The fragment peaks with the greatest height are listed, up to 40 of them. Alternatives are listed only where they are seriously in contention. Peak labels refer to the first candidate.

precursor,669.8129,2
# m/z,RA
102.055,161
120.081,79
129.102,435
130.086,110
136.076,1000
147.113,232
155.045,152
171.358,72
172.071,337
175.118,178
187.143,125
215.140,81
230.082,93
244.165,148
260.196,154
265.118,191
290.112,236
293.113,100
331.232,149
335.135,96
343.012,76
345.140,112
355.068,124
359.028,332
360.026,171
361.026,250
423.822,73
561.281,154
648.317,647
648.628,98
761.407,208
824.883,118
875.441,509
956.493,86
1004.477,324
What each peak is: 102.055 (imm. E) | 129.102 (y1-18) | 130.086 (y1-17) | 136.076 (imm. Y) | 147.113 (y1) | 155.045 (b2-17) | 172.071 (b2) | 260.196 (y2) | 265.118 (int. YE-28) | 293.113 (int. YE) | 331.232 (y3) | 335.135 (b3) | 561.281 (y5) | 648.317 (y6) | 761.407 (y7) | 875.441 (y8) | 1004.477 (y9)
Proposed peptide: GNYENLSDDALK
Match probability: 0.99
Modified residues: none
Formula: C56H87N15O23
Calculated monoisotopic mass: 1337.6099 Da
Precursor mass error: +1.0 ppm
Protein: Protein translocase subunit SecA (secA, A0ABM5M1H7)
Protein positions: 31-42
Species: Bacillus atrophaeus
Measured neutral mass: 1337.611 Da

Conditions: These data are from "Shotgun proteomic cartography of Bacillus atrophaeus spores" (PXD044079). The sample was obtained from Bacillus atrophaeus ATCC 9372. Conditions of this sample: strain: ATCC 9372; material: spores; extract: SDS-PAGE single band, trypsin digest. Digestion of the proteins employed trypsin. Spectrometer: Q Exactive HF.